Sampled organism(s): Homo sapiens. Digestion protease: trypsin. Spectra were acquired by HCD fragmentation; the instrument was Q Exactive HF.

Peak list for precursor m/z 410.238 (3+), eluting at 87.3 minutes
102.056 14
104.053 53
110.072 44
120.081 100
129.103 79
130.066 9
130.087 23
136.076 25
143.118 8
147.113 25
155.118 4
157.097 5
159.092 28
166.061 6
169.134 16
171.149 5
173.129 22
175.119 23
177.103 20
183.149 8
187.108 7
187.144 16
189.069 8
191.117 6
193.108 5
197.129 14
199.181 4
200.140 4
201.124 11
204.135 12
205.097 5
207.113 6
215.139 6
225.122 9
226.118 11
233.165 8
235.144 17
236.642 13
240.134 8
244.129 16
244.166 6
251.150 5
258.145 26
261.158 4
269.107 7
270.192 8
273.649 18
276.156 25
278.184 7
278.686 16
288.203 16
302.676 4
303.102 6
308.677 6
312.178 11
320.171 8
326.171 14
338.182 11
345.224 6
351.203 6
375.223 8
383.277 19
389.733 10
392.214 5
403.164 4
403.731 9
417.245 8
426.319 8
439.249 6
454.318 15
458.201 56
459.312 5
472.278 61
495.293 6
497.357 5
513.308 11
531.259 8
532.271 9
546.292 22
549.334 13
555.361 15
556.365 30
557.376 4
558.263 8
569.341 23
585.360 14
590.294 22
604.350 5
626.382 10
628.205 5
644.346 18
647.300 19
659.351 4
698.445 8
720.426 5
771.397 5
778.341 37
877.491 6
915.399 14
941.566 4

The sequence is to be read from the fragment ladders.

The precursor m/z of 410.238 at charge 3+ translates to a neutral mass of 1227.692 Da.

y series, C-terminal residue first, counted from water plus a proton (19.018):
y1 147.113: +128.095 = K
y2 276.156: +129.043 = E
y3 375.223: +99.067 = V
y4 472.278: +97.055 = P
y5 585.360: +113.082 = L/I
y6 698.445: +113.085 = L/I
y8 941.566: +243.121 = a mass that would fit D + K, or R + S
Delta mass, final y ion to intact peptide (MH+): 287.13 = a mass that would fit M + R, or T + W

b ladder, read from the N-terminal end, beginning with a proton (1.007):
b2 189.069: +188.062 = a mass that would fit G + M, or S + T
b4 403.164: +214.095 = a mass that would fit D + V
b5 531.259: +128.095 = K
b6 644.346: +113.087 = L/I

Given the precursor mass, the b ion at 189.069 and the y ion at 941.566 break bonds that are 99.07 apart: V
Given the precursor mass, the b ion at 403.164 and the y ion at 941.566 break bonds that are 115.02 apart: D

That gives [188.062 Da]VDKLLPVEK; these steps do not settle the rest. L is written for L/I.

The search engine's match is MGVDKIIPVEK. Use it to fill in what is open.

Gap 188.062 -> MG (188.062)
Peptide mass: 1227.690 Da (calculated).

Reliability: 0.99
Assignments: 129.103 is y1-H2O, 472.278 is y4, 104.053 is imm(M), 258.145 is y2-H2O, 276.156 is y2, 147.113 is y1, 130.087 is y1-NH3, 644.346 is b6, 102.056 is imm(E), 585.360 is y5, 326.171 is internal PVE, 236.642 is y4++, 549.334 is y10++, 130.066 is y2-NH3++, 531.259 is b5, 189.069 is b2, 375.223 is y3, 698.445 is y6, 403.164 is b4, 941.566 is y8